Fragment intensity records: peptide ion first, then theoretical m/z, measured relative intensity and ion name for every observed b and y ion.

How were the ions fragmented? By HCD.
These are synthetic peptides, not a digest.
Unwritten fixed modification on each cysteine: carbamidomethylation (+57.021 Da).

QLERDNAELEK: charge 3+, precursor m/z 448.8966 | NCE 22
[147.113, 286] <y1+>
[276.155, 143] <y2+>
[295.163, 71] <y5++>
[389.239, 714] <y3+>
[487.749, 357] <y8++>
[518.282, 571] <y4+>
[552.270, 1000] <y9++>
[589.319, 286] <y5+>
[608.812, 357] <y10++>
[703.362, 71] <y6+>

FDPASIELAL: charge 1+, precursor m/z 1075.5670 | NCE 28
[203.139, 20] <y2+>
[263.103, 40] <b2+>
[316.223, 40] <y3+>
[360.155, 60] <b3+>
[431.193, 200] <b4+>
[445.266, 30] <y4+>
[518.225, 290] <b5+>
[558.350, 20] <y5+>
[631.309, 430] <b6+>
[760.351, 1000] <b7+>
[813.472, 230] <y8+>
[873.435, 720] <b8+>
[944.472, 510] <b9+>

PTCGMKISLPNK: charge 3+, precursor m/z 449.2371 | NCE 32
[131.081, 30] <y2++>
[147.113, 290] <y1+>
[199.108, 120] <b2+>
[261.156, 150] <y2+>
[358.208, 1000] <y3+>
[359.138, 50] <b3+>
[394.693, 50] <b7++>
[400.255, 10] <y7++>
[416.160, 180] <b4+>
[438.209, 40] <b8++>
[471.293, 100] <y4+>
[494.286, 20] <y9++>
[494.751, 10] <b9++>
[543.278, 10] <b10++>
[547.200, 140] <b5+>
[558.325, 370] <y5+>
[574.302, 100] <y10++>
[624.826, 190] <y11++>
[671.409, 200] <y6+>
[675.295, 110] <b6+>
[788.379, 20] <b7+>
[875.411, 50] <b8+>
[987.566, 60] <y9+>

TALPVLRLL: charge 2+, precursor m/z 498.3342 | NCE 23
[173.092, 290] <b2+>
[286.176, 220] <b3+>
[355.750, 570] <y6++>
[401.287, 10] <y3+>
[412.292, 290] <y7++>
[514.371, 30] <y4+>
[613.440, 40] <y5+>
[710.492, 1000] <y6+>
[823.576, 70] <y7+>

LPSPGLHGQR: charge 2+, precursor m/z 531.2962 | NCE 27
[175.119, 30] <y1+>
[211.144, 160] <b2+>
[298.176, 170] <b3+>
[334.185, 20] <y6++>
[360.199, 60] <y3+>
[382.712, 650] <y7++>
[426.228, 460] <y8++>
[452.250, 20] <b5+>
[474.754, 1000] <y9++>
[497.258, 100] <y4+>
[565.334, 20] <b6+>
[610.342, 20] <y5+>
[667.363, 60] <y6+>
[702.393, 30] <b7+>
[764.416, 420] <y7+>
[851.448, 360] <y8+>
[887.473, 20] <b9+>
[948.501, 70] <y9+>

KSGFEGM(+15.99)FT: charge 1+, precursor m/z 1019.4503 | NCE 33
[216.134, 117] <b2+>
[267.134, 312] <y2+>
[273.156, 91] <b3+>
[414.169, 91] <y3+>
[420.224, 351] <b4+>
[471.191, 52] <y4+>
[549.267, 1000] <b5+>
[600.233, 78] <y5+>
[606.288, 403] <b6+>
[753.324, 260] <b7+>
[804.323, 39] <y7+>
[891.355, 78] <y8+>
[900.392, 234] <b8+>

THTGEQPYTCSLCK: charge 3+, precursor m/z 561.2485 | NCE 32
[147.113, 80] <y1+>
[239.114, 460] <b2+>
[263.616, 60] <b5++>
[307.143, 350] <y2+>
[327.646, 140] <b6++>
[334.149, 30] <y5++>
[340.162, 140] <b3+>
[376.172, 50] <b7++>
[397.183, 70] <b4+>
[420.228, 90] <y3+>
[507.260, 230] <y4+>
[514.731, 230] <y8++>
[526.226, 310] <b5+>
[654.284, 960] <b6+>
[667.290, 380] <y5+>
[751.337, 20] <b7+>
[768.338, 1000] <y6+>
[914.400, 50] <b8+>
[931.401, 280] <y7+>
[1028.454, 310] <y8+>

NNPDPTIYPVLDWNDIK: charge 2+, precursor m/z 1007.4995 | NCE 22
[229.093, 222] <b2+>
[260.197, 32] <y2+>
[326.146, 32] <b3+>
[441.173, 159] <b4+>
[489.267, 16] <y4+>
[639.273, 32] <b6+>
[675.346, 48] <y5+>
[752.357, 175] <b7+>
[787.417, 159] <y13++>
[790.373, 63] <y6+>
[893.457, 1000] <y15++>
[903.457, 48] <y7+>
[915.421, 127] <b8+>
[950.478, 63] <y16++>
[1099.578, 365] <y9+>
[1111.542, 16] <b10+>
[1262.642, 413] <y10+>
[1375.726, 32] <y11+>
[1476.773, 16] <y12+>
[1573.826, 254] <y13+>
[1688.853, 32] <y14+>
[1785.906, 48] <y15+>

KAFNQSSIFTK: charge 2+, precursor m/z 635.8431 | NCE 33
[147.113, 594] <y1+>
[200.139, 186] <b2+>
[248.160, 1000] <y2+>
[347.208, 186] <b3+>
[395.229, 695] <y3+>
[461.251, 51] <b4+>
[508.313, 153] <y4+>
[536.277, 34] <y9++>
[562.790, 34] <b10++>
[589.309, 85] <b5+>
[595.345, 186] <y5+>
[676.341, 51] <b6+>
[682.377, 305] <y6+>
[763.373, 237] <b7+>
[810.436, 136] <y7+>
[876.457, 373] <b8+>
[924.479, 237] <y8+>
[1023.526, 153] <b9+>
[1071.547, 322] <y9+>
[1124.573, 68] <b10+>
[1142.584, 322] <y10+>

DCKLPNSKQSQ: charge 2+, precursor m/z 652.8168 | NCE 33
[147.076, 170] <y1+>
[234.108, 120] <y2+>
[276.065, 350] <b2+>
[362.167, 40] <y3+>
[394.698, 30] <y7++>
[404.160, 200] <b3+>
[490.262, 70] <y4+>
[515.288, 60] <y9++>
[517.244, 540] <b4+>
[536.266, 20] <b9++>
[577.294, 80] <y5+>
[579.782, 40] <b10++>
[595.303, 140] <y10++>
[614.297, 10] <b5+>
[691.337, 40] <y6+>
[788.390, 1000] <y7+>
[815.372, 20] <b7+>
[901.474, 190] <y8+>
[943.467, 30] <b8+>
[1029.569, 50] <y9+>
[1071.525, 30] <b9+>
[1158.557, 30] <b10+>

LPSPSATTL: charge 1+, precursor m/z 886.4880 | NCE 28
[211.144, 90] <b2+>
[233.150, 30] <y2+>
[298.176, 80] <b3+>
[334.197, 20] <y3+>
[395.229, 30] <b4+>
[405.234, 20] <y4+>
[482.261, 100] <b5+>
[492.266, 10] <y5+>
[553.298, 350] <b6+>
[589.319, 1000] <y6+>
[654.346, 230] <b7+>
[676.351, 170] <y7+>
[755.393, 180] <b8+>
[773.404, 360] <y8+>

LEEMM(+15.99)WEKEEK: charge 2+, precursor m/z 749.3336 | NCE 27
[147.113, 471] <y1+>
[243.134, 912] <b2+>
[276.155, 529] <y2+>
[372.177, 559] <b3+>
[405.198, 147] <y3+>
[503.217, 177] <b4+>
[533.293, 382] <y4+>
[563.749, 294] <y8++>
[611.760, 118] <b9++>
[628.270, 1000] <y9++>
[662.336, 323] <y5+>
[692.792, 706] <y10++>
[848.415, 618] <y6+>
[965.374, 177] <b7+>
[995.450, 382] <y7+>
[1126.491, 323] <y8+>
[1222.512, 323] <b9+>
[1255.533, 441] <y9+>
[1351.554, 412] <b10+>

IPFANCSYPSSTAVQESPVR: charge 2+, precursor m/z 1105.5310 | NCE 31
[175.119, 70] <y1+>
[211.144, 80] <b2+>
[358.213, 20] <b3+>
[371.240, 30] <y3+>
[429.250, 40] <b4+>
[458.272, 110] <y4+>
[543.293, 80] <b5+>
[587.315, 30] <y5+>
[703.323, 30] <b6+>
[715.373, 40] <y6+>
[754.373, 20] <y14++>
[814.442, 20] <y7+>
[885.479, 30] <y8+>
[953.419, 20] <b8+>
[986.527, 30] <y9+>
[1048.989, 120] <y19++>
[1073.559, 30] <y10+>
[1160.591, 30] <y11+>
[1257.643, 1000] <y12+>
[1420.707, 180] <y13+>
[1507.739, 170] <y14+>
[1667.769, 70] <y15+>
[1781.812, 90] <y16+>
[1852.849, 70] <y17+>
[1999.918, 40] <y18+>